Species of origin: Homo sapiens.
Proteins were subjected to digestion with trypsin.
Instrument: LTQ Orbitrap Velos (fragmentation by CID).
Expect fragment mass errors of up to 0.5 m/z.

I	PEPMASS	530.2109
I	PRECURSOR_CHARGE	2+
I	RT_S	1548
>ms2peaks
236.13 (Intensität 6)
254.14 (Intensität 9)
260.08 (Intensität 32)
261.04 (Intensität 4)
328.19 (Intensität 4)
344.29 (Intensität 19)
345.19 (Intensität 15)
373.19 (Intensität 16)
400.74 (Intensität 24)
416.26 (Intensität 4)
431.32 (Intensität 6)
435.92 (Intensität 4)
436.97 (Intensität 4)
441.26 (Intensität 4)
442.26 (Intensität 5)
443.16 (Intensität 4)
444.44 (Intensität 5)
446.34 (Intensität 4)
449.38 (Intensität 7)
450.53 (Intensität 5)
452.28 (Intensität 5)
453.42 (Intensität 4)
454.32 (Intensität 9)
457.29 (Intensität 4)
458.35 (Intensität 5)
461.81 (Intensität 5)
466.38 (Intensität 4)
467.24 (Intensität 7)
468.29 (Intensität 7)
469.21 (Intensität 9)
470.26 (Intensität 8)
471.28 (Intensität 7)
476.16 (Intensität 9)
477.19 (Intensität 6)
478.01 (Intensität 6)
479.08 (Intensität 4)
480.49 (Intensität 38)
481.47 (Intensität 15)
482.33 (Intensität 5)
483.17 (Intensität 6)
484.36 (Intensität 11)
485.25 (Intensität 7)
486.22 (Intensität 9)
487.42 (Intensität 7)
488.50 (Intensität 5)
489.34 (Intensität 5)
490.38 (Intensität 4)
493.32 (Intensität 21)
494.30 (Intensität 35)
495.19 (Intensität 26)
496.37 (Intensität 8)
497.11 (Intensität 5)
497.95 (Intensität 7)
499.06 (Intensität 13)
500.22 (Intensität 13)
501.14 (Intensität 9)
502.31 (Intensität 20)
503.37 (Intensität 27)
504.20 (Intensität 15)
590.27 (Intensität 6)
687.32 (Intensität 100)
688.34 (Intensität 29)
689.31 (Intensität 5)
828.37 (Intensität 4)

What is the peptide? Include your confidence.
SGDLPY(ph)DGR
Probability: 0.99

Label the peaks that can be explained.
590.27 = y4+ | 687.32 = y5+ | 344.29 = y5++ | 400.74 = y6++ | 260.08 = b3+ | 373.19 = b4+ | 828.37 = b7+ | 452.28 = b5-H2O+ | 688.34 = y5+ isotope

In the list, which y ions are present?
y4, y5 and y6.

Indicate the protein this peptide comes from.
Lipolysis-stimulated lipoprotein receptor (LSR, Q86X29), residues 581 to 589.